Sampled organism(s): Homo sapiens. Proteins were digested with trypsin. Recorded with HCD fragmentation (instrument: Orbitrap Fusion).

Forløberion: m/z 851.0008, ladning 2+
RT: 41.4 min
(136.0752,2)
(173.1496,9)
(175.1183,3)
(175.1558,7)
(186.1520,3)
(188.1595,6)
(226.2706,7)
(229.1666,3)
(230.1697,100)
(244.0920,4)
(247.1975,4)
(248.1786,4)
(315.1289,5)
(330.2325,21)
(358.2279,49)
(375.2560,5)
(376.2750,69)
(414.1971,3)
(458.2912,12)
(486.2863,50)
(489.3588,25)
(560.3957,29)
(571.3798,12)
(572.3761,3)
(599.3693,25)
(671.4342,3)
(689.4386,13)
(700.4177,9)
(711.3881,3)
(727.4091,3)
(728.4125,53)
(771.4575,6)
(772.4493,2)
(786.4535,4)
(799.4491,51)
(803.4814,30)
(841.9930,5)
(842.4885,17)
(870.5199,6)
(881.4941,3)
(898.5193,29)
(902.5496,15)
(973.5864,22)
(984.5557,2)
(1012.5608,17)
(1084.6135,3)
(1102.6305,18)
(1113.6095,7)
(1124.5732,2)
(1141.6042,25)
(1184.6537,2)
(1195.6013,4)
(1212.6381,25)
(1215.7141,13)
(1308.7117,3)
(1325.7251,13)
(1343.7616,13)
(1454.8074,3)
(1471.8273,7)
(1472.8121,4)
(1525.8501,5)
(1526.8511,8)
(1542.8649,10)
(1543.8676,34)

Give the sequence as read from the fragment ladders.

At charge 2+, a precursor m/z of 851.0008 gives a neutral mass of 1699.987 Da.

y ladder as read from the C-terminus, with water plus a proton (19.018) as the base:
y1 376.2750: +357.2572 = K(+229.16)
y2 489.3588: +113.0838 = L/I
y3 560.3957: +71.0369 = A
y4 689.4386: +129.0429 = E
y5 803.4814: +114.0428 = N
y6 902.5496: +99.0682 = V
y7 973.5864: +71.0368 = A
y8 1102.6305: +129.0441 = E
y9 1215.7141: +113.0836 = L/I
y10 1343.7616: +128.0475 = Q
From the last y ion to the whole peptide (MH+): 357.23 = Q with the terminal +229.16

b series | from N-terminus | start H+ (1.007):
b1 358.2279: +357.2206 = Q with the terminal +229.16
b2 486.2863: +128.0584 = Q
b3 599.3693: +113.0830 = L/I
b4 728.4125: +129.0432 = E
b5 799.4491: +71.0366 = A
b6 898.5193: +99.0702 = V
b7 1012.5608: +114.0415 = N
b8 1141.6042: +129.0434 = E
b9 1212.6381: +71.0339 = A
b10 1325.7251: +113.0870 = L/I
The whole peptide (MH+ - H2O) lies 357.26 above the last b ion, matching K(+229.16)

The assignment is [+229.1629]-QQLEAVNEAIK[+229.1629], and calculation gives its mass as 1699.987 Da. Note that the steps do not separate L from I.

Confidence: high, 99%
Explained peaks:
230.1697 intact tag
244.0920 internal-NE
315.1289 internal-NEA
330.2325 a1+
358.2279 b1+
376.2750 y1+
414.1971 internal-EAVN
458.2912 a2+
486.2863 b2+
489.3588 y2+
560.3957 y3+
571.3798 a3+
599.3693 b3+
671.4342 y4-H2O+
689.4386 y4+
700.4177 a4+
711.3881 b4-NH3+
728.4125 b4+
771.4575 a5+
786.4535 y5-NH3+
799.4491 b5+
803.4814 y5+
841.9930 p-H2O++
842.4885 p-NH3++
870.5199 a6+
881.4941 b6-NH3+
898.5193 b6+
902.5496 y6+
973.5864 y7+
1012.5608 b7+
1084.6135 y8-H2O+
1102.6305 y8+
1113.6095 a8+
1124.5732 b8-NH3+
1141.6042 b8+
1212.6381 b9+
1215.7141 y9+
1325.7251 b10+
1343.7616 y10+